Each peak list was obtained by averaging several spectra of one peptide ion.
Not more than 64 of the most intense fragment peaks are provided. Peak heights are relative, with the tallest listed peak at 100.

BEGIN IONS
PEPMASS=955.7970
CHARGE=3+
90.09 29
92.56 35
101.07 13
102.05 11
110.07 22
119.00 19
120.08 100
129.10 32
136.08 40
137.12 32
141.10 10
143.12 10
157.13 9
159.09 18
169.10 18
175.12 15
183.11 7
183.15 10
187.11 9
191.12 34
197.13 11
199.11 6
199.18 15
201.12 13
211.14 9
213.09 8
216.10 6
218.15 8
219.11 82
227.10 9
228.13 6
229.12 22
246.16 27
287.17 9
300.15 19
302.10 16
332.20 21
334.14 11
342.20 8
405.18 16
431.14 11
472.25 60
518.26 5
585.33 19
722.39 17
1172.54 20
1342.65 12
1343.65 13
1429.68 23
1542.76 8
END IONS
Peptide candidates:
1) FAIIDAVN[Deamidated]GEEYLSGLAECFHLPEAR (confidence 90%)
Modified residues: deamidation on N8 | Molecular formula: C129H193N31O41S | Theoretical neutral mass: 2864.3691 Da | Share of listed intensity explained: 67% | Backbone bonds with an ion: 11 of 25 | Protein: Acetate kinase (ackA, P0A6A3)
Fragment annotation: {"102.05": "Imm-E", "110.07": "Imm-H", "120.08": "Imm-F", "136.08": "Imm-Y", "175.12": "y1", "183.11": "LS-H2O internal", "183.15": "LP-CO internal", "191.12": "a2", "199.11": "PE-CO internal", "201.12": "LS internal", "211.14": "LP internal", "219.11": "b2", "227.10": "PE internal", "229.12": "ID internal", "246.16": "y2", "300.15": "IDA internal", "302.10": "N[Deamidated]GE internal", "332.20": "b3", "342.20": "IID internal", "431.14": "N[Deamidated]GEE internal", "472.25": "y4", "585.33": "y5", "722.39": "y6", "1172.54": "y10", "1342.65": "y12", "1343.65": "y12 13C", "1429.68": "y13", "1542.76": "y14"}

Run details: Species of origin: Escherichia coli. Fragmentation by HCD.